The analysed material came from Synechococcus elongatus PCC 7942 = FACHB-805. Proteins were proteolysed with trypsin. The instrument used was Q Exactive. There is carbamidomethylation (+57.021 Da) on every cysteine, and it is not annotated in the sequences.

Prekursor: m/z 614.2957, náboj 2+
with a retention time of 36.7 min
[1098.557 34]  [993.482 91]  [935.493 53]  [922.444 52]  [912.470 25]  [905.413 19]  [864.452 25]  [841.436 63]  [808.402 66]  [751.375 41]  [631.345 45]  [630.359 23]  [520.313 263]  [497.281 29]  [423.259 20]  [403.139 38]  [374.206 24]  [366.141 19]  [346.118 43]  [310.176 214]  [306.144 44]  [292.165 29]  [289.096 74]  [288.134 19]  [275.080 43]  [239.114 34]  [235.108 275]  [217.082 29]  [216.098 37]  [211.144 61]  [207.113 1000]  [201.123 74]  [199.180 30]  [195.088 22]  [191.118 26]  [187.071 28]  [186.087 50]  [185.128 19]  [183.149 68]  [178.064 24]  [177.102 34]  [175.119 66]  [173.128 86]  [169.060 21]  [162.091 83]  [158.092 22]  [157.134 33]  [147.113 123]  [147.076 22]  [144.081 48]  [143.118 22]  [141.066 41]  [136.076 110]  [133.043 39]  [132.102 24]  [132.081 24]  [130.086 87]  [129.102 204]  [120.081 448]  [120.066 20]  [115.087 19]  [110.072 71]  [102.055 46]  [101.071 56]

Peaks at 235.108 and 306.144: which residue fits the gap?
gap=71.036; residue=alanine (A); residue mass=71.037

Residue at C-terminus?
Lysine (K)

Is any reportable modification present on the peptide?
No modification to report.

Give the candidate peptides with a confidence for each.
{"SFANCQPIYK": "firm, 99%"}

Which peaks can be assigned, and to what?
101.071  Imm-Q
120.081  Imm-F
129.102  y1-H2O
130.086  y1-NH3
133.043  Imm-C(cam)
136.076  Imm-Y
147.113  y1
158.092  internal-AN-CO
183.149  internal-PI-CO
186.087  internal-AN
207.113  a2
211.144  internal-PI
235.108  b2
275.080  internal-NC
288.134  b3-H2O
289.096  internal-CQ
292.165  y2-H2O
306.144  b3
310.176  y2
346.118  internal-ANC
374.206  internal-PIY
403.139  internal-NCQ
423.259  y3
520.313  y4
631.345  y5-NH3
808.402  y6
905.413  y7-NH3
922.444  y7
993.482  y8